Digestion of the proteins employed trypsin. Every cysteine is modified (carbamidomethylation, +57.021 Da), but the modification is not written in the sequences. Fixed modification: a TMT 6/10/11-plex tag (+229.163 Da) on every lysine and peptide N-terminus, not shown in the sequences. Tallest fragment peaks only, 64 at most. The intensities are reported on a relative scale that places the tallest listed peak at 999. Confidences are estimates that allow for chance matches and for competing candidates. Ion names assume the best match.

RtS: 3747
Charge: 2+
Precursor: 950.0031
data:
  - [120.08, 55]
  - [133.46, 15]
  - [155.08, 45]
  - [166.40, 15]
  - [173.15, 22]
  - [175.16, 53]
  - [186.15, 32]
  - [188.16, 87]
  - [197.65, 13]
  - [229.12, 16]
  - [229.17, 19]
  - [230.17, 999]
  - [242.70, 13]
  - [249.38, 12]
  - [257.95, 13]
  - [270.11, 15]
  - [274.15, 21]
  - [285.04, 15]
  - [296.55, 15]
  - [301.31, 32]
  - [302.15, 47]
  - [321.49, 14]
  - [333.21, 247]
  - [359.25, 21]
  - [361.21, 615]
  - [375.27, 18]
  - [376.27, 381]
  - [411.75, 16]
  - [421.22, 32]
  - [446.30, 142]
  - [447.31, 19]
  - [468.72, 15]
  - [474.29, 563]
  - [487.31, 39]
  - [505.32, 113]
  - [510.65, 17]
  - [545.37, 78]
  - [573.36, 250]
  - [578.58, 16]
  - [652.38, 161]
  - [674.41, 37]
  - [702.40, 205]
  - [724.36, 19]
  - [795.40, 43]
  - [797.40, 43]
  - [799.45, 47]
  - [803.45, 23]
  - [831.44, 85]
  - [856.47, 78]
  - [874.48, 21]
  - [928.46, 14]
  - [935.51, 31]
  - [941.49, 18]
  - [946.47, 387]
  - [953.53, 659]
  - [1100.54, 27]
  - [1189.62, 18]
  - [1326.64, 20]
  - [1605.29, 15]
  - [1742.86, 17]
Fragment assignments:
120.08 → imm F
155.08 → int. PG
229.12 → int. VE
230.17 → intact tag
270.11 → int. DPG
302.15 → int. PGF
333.21 → a1
359.25 → y1-NH3
361.21 → b1
376.27 → y1
446.30 → a2
474.29 → b2
487.31 → y2-H2O
505.32 → y2
545.37 → a3
573.36 → b3
652.38 → y3
674.41 → a4
702.40 → b4
799.45 → y4
803.45 → a5
831.44 → b5
856.47 → y5
928.46 → b6-H2O
935.51 → y6-H2O
941.49 → parent-NH3²⁺
946.47 → b6
953.53 → y6
1100.54 → b8
1326.64 → y9
Top candidate: MLVEEDPGFFEK
Confidence: high
Elemental formula: C82[13C]8H137N15[15N]2O25S
Theoretical neutral mass: 1897.9901 Da
Error: +0.8 ppm
Explained intensity: 88%
Bond coverage: 11 of 11